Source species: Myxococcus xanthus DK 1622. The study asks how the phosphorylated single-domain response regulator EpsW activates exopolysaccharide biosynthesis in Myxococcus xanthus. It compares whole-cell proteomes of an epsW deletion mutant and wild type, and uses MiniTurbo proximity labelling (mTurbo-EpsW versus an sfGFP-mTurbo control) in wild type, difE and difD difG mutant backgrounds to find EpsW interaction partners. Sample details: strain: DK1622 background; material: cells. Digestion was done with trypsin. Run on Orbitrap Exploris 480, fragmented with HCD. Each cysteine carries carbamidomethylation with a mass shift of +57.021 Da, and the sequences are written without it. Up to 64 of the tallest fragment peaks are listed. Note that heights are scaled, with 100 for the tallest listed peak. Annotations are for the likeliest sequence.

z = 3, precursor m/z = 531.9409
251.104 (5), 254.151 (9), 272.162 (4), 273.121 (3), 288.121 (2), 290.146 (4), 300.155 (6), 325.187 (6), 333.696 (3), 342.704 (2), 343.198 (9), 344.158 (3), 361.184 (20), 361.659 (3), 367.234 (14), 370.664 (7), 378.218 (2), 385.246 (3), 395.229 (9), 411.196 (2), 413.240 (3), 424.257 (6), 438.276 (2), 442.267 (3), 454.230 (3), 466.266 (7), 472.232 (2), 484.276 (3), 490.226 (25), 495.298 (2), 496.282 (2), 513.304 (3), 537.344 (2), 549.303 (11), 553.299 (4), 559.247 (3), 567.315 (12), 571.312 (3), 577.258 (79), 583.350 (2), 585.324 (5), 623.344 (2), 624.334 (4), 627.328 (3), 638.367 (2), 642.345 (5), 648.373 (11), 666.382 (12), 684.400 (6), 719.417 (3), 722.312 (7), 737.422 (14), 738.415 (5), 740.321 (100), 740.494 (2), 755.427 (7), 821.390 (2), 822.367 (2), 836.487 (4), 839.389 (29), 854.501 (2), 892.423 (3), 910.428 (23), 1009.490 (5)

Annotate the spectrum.
y(2) at 290.146 | y(3) at 361.184 | y(4) at 490.226 | y(5) at 577.258 | y(6) at 740.321 | y(6)++ at 370.664 | y(7) at 839.389 | y(8) at 910.428 | y(9) at 1009.490 | b(3) at 300.155 | b(4) at 413.240 | b(5) at 484.276 | b(6) at 585.324 | b(8) at 755.427 | b(9) at 854.501 | y(2)-NH3 at 273.121 | y(3)-NH3 at 344.158 | y(5)-H2O at 559.247 | y(6)-H2O at 722.312 | y(6)-H2O++ at 361.659 | y(7)-NH3 at 822.367 | y(7)-H2O++ at 411.196 | y(8)-H2O at 892.423 | b(4)-H2O at 395.229 | b(5)-H2O at 466.266 | b(6)-H2O at 567.315 | b(7)-H2O at 666.382 | b(8)-H2O at 737.422 | b(9)-H2O at 836.487 | a(3) at 272.162 | a(4) at 385.246 | internal YS at 251.104 | internal SEA at 288.121 | internal GIAT at 343.198

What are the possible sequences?
1) ELGIATVAVYSEADR 99%

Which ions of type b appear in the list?
b3, b4, b5, b6, b8 and b9.